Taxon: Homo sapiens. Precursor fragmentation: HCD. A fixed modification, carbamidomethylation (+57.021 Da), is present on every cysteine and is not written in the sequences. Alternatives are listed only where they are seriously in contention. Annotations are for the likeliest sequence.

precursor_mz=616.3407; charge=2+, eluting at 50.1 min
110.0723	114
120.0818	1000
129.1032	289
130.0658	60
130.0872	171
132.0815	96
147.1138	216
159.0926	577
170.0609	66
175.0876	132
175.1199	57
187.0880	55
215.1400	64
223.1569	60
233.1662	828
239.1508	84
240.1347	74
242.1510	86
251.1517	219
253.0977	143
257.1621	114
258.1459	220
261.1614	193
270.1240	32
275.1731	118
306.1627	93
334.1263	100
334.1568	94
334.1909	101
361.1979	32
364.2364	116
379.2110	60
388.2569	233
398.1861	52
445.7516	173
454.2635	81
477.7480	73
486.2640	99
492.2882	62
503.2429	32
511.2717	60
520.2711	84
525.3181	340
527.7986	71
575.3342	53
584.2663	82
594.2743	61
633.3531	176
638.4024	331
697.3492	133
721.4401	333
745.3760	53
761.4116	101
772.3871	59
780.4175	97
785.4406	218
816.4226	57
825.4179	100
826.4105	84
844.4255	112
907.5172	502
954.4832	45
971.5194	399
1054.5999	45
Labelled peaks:
y1: 147.1138
y2: 275.1731
y3: 388.2569
y4: 525.3181
y5: 638.4024
y6: 785.4406
y7: 971.5194
y7^2: 486.2640
b2: 261.1614
b4: 594.2743
b6: 844.4255
y1-H2O: 129.1032
y1-NH3: 130.0872
y2-H2O: 257.1621
y2-NH3: 258.1459
y6-CH4SO: 721.4401
y7-CH4SO: 907.5172
y7-CH4SO^2: 454.2635
y7-NH3^2: 477.7480
b6-H2O: 826.4105
a2: 233.1662
a6: 816.4226
LH-CO internal: 223.1569
LQ internal: 242.1510
LH internal: 251.1517
FW-CO internal: 306.1627
WM(+15.99) internal: 334.1263
FW internal: 334.1568
LHL internal: 364.2364
HLQ internal: 379.2110
M(+15.99)LH internal: 398.1861
M(+15.99)LHL internal: 511.2717
WM(+15.99)LH internal: 584.2663
H immonium: 110.0723
F immonium: 120.0818
W immonium: 159.0926
Likeliest peptide: LFWM(+15.99)LHLQK
ID confidence: 0.99
Theoretical neutral mass: 1230.6583 Da | Error: +6.9 ppm | Protein's organism: Homo sapiens